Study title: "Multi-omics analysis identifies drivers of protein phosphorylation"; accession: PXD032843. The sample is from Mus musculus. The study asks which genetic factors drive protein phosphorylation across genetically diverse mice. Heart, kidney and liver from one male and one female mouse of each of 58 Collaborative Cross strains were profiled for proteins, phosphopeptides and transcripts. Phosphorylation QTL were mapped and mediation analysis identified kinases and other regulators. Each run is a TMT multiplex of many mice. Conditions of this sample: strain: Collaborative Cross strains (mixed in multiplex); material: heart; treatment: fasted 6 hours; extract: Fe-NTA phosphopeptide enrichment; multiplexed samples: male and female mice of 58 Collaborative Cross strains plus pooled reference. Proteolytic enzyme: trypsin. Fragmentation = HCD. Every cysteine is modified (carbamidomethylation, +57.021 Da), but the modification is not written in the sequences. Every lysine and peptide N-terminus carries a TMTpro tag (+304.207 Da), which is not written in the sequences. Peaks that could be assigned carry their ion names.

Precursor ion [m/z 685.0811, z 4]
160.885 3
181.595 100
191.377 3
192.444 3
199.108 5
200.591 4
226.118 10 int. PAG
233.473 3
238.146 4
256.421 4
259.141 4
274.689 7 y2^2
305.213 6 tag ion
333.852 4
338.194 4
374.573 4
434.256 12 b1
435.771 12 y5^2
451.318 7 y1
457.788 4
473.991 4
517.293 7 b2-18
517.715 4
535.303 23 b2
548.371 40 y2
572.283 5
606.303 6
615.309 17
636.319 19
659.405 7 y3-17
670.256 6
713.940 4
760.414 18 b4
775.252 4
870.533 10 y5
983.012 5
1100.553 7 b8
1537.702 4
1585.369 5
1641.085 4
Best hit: ETPQPEGGPPS(ph)PAGT(ph)PPQPK - 90%
Modifications: phosphorylation on S11 and phosphorylation on T15
Chemical formula: C102[13C]14H185N25[15N]4O42P2
Theoretical neutral mass: 2736.3058 Da
Error: -3.8 ppm
Intensity explained: 41%
Cleavages seen: 7 of 19
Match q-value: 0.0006
Source protein: Junctophilin-2 (Jph2, Q9ET78)
Location: 469-488
Measured neutral mass: 2736.295 Da
Residues whose order the peaks leave open: P3-Q4, P5-G8, P9-T15, P16-Q18